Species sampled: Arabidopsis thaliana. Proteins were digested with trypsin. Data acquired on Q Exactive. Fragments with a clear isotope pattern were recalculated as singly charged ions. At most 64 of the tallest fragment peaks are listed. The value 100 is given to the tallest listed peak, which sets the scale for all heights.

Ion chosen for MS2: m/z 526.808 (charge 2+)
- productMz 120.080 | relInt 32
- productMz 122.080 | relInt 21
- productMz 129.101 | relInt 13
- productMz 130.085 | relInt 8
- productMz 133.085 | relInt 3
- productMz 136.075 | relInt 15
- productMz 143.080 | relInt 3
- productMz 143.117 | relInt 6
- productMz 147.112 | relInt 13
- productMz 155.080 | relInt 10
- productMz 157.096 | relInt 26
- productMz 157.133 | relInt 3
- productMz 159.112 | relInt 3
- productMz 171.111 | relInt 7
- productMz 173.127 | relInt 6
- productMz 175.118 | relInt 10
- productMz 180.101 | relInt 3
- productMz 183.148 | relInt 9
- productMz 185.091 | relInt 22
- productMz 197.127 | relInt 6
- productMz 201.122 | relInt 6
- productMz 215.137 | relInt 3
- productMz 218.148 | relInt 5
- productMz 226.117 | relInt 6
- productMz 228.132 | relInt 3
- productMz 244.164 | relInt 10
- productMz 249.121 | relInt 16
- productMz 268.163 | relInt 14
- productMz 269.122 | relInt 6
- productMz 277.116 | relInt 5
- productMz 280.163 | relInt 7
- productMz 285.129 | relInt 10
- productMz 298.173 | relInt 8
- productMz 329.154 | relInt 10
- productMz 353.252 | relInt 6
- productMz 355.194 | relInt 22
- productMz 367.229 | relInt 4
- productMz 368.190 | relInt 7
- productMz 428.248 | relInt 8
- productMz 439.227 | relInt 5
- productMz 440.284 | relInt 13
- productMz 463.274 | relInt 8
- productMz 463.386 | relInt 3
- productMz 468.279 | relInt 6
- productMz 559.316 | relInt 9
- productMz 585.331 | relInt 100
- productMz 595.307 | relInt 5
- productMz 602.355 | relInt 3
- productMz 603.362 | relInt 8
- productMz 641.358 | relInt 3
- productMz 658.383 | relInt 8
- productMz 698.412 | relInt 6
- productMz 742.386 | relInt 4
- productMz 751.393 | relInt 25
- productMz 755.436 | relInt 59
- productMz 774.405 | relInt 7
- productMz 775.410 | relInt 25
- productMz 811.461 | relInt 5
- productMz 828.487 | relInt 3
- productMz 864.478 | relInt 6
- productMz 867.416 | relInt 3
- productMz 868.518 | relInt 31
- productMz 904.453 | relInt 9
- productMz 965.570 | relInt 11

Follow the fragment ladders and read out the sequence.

In neutral form, the 2+ precursor at m/z 526.808 has a mass of 1051.601 Da.

For the y series, read from the C-terminus and start from water plus a proton (19.018):
y1 147.112: +128.094 = K
y2 218.148: +71.036 = A
y ion 585.331: +367.183 = residues not identified by this step
y ion 698.412: +113.081 = L/I
y ion 755.436: +57.024 = G
y ion 868.518: +113.082 = L/I
y ion 965.570: +97.052 = P
The whole peptide (MH+) lies 87.04 above the last y ion, matching S

b series from the N-terminal end, starting value H+ (1.007):
b2 185.091: +184.084 = a mass that would fit P + S
b3 298.173: +113.082 = L/I
b4 355.194: +57.021 = G
b5 468.279: +113.085 = L/I

Together the steps give SPLGL(367.183 Da)AK, with each open stretch written as its mass. Read L as L or I.

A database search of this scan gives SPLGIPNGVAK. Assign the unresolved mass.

PNGV accounts for the 367.183 gap (calc. 367.186).
Calculated mass 1051.603 Da; observed 1051.601 Da.

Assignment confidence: 99%
Fragment annotation:
- 585.331: y6+
- 755.436: y8+
- 868.518: y9+
- 157.096: a2+
- 355.194: b4+
- 185.091: b2+
- 268.163: PLG internal
- 440.284: a5+
- 147.112: y1+
- 129.101: y1-H2O+
- 965.570: y10+
- 130.085: y1-NH3+
- 298.173: b3+
- 171.111: LG internal
- 280.163: b3-H2O+
- 368.190: PNGV internal
- 143.117: LG-CO internal
- 201.122: y2-NH3+
- 468.279: b5+
- 269.122: PNG internal
- 698.412: y7+
- 218.148: y2+
- 439.227: PNGVA internal
- 228.132: GVA internal